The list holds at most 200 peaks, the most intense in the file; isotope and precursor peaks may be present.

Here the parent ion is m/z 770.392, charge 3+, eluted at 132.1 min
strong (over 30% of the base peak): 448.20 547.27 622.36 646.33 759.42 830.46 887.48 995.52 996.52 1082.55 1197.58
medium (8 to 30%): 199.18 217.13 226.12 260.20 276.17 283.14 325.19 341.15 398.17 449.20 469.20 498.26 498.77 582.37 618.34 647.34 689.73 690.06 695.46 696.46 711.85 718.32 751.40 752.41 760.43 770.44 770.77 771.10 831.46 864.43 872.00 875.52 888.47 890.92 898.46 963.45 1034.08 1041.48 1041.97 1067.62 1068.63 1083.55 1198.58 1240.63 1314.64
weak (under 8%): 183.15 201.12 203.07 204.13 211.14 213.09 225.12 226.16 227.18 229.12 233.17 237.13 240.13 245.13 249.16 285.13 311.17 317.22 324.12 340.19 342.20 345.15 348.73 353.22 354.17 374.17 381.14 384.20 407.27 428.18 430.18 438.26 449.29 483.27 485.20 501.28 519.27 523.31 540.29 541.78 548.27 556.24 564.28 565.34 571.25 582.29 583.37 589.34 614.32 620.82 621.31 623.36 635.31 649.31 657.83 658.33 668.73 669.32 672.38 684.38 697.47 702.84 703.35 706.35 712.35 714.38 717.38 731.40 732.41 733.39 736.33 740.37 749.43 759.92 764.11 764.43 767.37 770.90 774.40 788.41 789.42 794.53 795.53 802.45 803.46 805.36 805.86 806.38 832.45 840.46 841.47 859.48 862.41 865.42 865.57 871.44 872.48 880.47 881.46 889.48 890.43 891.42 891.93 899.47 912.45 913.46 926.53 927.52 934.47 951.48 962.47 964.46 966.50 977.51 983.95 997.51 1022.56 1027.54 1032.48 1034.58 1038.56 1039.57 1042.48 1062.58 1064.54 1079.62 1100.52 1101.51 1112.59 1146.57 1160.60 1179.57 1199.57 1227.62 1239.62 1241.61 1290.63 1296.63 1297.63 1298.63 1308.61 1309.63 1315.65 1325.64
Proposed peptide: YFHVVIAGPQDSPFEGGTFKL, confident
Modified residues: none
Share of listed intensity explained: 60%
Backbone bonds with an ion: 15 of 20
Organism: Homo sapiens
Precursor neutral mass: 2308.154 Da
Fragment ions:
| m/z | ion |
|---|---|
| 260.20 | y2 |
| 407.27 | y3 |
| 204.13 | y3^2+ |
| 622.36 | y6 |
| 751.40 | y7 |
| 898.46 | y8 |
| 995.52 | y9 |
| 498.26 | y9^2+ |
| 1082.55 | y10 |
| 541.78 | y10^2+ |
| 1197.58 | y11 |
| 1325.64 | y12 |
| 711.85 | y13^2+ |
| 740.37 | y14^2+ |
| 448.20 | b3 |
| 547.27 | b4 |
| 646.33 | b5 |
| 759.42 | b6 |
| 830.46 | b7 |
| 887.48 | b8 |
| 1112.59 | b10 |
| 1227.62 | b11 |
| 614.32 | b11^2+ |
| 1314.64 | b12 |
| 657.83 | b12^2+ |
| 706.35 | b13^2+ |
| 733.39 | y7-H2O |
| 977.51 | y9-H2O |
| 1064.54 | y10-H2O |
| 1179.57 | y11-H2O |
| 1308.61 | y12-NH3 |
| 702.84 | y13-H2O^2+ |
| 767.37 | y15-NH3^2+ |
| 430.18 | b3-H2O |
| 1296.63 | b12-H2O |
| 1297.63 | b12-NH3 |
| 649.31 | b12-NH3^2+ |
| 283.14 | a2 |
| 519.27 | a4 |
| 618.34 | a5 |
| 859.48 | a8 |
| 203.07 | int(DS) |
| 217.13 | int(PF-CO) |
| 226.12 | int(PQ) |
| 237.13 | int(HV) |
| 245.13 | int(PF) |
| 276.17 | int(FK) |
| 285.13 | int(FH) |
| 341.15 | int(PQD) |
| 354.17 | int(AGPQ) |
| 374.17 | int(PFE) |
| 398.17 | int(GPQD) |
| 428.18 | int(PQDS) |
| 449.29 | int(HVVI) |
| 483.27 | int(FHVV) |
| 449.20 | b3 isotope |
| 498.77 | y9^2+ isotope |
| 548.27 | b4 isotope |
| 623.36 | y6 isotope |
| 647.34 | b5 isotope |
| 658.33 | b12^2+ isotope |
| 712.35 | y13^2+ isotope |
| 760.43 | b6 isotope |
| 831.46 | b7 isotope |
| 888.47 | b8 isotope |
| 889.48 | b8 2nd isotope |
| 899.47 | y8 isotope |
| 996.52 | y9 isotope |
| 1083.55 | y10 isotope |
| 1198.58 | y11 isotope |
| 1199.57 | y11 2nd isotope |
| 1298.63 | b12-NH3 isotope |
| 1315.65 | b12 isotope |

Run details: Organism of origin: Homo sapiens. Conditions of this sample: run type: fraction series; material: cell lysate tryptic digest; method: 2D SCX-RP UHPLC-MS/MS, long gradients; fraction: SCX 500 mM salt step. MS2 fragmentation method: HCD.